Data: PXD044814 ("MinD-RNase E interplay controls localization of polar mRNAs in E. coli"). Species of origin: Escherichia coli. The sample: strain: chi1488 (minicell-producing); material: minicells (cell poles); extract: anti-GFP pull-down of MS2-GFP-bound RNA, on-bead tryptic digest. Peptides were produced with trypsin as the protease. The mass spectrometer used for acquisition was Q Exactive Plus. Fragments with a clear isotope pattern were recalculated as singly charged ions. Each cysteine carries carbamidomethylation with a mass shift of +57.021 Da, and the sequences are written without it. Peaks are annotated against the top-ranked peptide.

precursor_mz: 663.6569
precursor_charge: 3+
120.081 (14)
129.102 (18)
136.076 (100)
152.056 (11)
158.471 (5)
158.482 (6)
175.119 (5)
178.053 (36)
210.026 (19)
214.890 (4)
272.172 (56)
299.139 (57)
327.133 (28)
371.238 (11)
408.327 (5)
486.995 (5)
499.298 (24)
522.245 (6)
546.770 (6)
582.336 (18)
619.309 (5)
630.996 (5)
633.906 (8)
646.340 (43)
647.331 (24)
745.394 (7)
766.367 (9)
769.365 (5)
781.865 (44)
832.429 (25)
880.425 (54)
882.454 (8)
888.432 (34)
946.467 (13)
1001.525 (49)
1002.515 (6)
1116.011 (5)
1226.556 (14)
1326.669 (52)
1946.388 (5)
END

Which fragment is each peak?
175.12 -> y1, 272.17 -> y2, 371.24 -> y3, 499.30 -> y4, 646.34 -> y5, 745.39 -> y6, 832.43 -> y7, 946.47 -> y8, 619.31 -> b5, 766.37 -> b6, 880.43 -> b7, 522.25 -> b8(2+), 582.34 -> y5-64, 546.77 -> y9-17(2+), 1226.56 -> b10-18, 120.08 -> immonium F, 136.08 -> immonium Y

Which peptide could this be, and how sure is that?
{"KLM[+15.9949]TEFNYNSVM[+15.9949]QVPR": 0.99}

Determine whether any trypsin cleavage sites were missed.
1, C-terminal to K1.